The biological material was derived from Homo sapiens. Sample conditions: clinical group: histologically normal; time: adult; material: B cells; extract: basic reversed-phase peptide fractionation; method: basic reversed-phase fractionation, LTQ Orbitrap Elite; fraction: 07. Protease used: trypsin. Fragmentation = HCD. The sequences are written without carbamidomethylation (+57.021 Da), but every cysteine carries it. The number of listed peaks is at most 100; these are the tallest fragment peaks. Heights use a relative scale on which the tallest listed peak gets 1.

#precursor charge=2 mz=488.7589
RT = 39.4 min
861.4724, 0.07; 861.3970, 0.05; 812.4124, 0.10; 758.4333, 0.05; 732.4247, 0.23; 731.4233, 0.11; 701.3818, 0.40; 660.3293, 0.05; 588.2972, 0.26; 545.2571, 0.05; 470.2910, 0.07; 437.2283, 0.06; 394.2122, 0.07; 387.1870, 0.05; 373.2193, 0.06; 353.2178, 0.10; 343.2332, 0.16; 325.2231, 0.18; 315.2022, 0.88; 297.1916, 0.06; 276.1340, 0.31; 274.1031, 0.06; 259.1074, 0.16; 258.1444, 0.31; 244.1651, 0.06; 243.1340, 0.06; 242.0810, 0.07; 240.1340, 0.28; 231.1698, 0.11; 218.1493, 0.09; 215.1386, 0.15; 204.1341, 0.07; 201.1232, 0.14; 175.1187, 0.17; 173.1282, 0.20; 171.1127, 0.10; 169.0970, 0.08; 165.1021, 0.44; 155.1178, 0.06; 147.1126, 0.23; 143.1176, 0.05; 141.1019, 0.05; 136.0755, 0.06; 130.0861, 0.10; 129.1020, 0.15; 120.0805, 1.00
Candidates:
#1 FQLTGDPAK (confidence 99%)
Mods: none; Chemical formula: C44H69N11O14; Theoretical neutral mass: 975.5025 Da; Matched intensity: 56%; Backbone bonds with an ion: 5 of 8; Protein: Sialic acid-binding Ig-like lectin 10 (SIGLEC10, Q96LC7); Position in protein: 90-98; Organism: Homo sapiens
Matched peaks: 147.1126 is y1, 218.1493 is y2, 315.2022 is y3, 588.2972 is y6, 701.3818 is y7, 276.1340 is b2, 129.1020 is y1-18, 130.0861 is y1-17, 201.1232 is y2-17, 297.1916 is y3-18, 812.4124 is y8-17, 259.1074 is b2-17, 141.1019 is internal PA-28, 169.0970 is internal PA, 215.1386 is internal LT, 274.1031 is internal TGD, 387.1870 is internal LTGD, 120.0805 is Imm-F